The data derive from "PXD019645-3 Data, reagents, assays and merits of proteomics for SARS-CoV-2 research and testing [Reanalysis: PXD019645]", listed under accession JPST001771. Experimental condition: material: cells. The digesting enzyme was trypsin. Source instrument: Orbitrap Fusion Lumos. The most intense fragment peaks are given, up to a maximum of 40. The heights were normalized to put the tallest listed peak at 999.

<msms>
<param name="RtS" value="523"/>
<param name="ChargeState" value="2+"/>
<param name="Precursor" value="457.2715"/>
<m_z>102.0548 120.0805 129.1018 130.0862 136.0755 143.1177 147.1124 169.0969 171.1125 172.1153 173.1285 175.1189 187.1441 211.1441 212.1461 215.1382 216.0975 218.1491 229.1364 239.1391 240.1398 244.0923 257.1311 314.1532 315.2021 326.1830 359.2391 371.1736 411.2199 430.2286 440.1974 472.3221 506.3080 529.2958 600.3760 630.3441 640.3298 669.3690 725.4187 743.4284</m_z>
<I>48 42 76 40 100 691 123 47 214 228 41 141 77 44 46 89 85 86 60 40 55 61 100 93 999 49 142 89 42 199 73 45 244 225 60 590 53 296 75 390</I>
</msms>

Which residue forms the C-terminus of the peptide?
K = lysine.

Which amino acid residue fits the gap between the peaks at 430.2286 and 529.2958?
The difference is 99.0672, which corresponds to valine (V), residue mass 99.0684.

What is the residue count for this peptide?
Residue count: 9.

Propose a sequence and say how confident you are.
GLLTVDPAK
Conf.: almost certain, 99%

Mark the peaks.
{"315.2021": "y3+", "143.1177": "a2+", "630.3441": "y6+", "743.4284": "y7+", "529.2958": "y5+", "171.1125": "b2+", "430.2286": "y4+", "147.1124": "y1+", "215.1382": "int(LT)", "218.1491": "y2+", "187.1441": "int(LT-CO)", "129.1018": "y1-H2O+", "725.4187": "y7-H2O+", "169.0969": "int(PA)", "130.0862": "y1-NH3+"}

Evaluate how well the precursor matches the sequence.
Taking 457.2713 as the calculated m/z, the error equals +0.5 ppm.

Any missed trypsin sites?
No site was missed.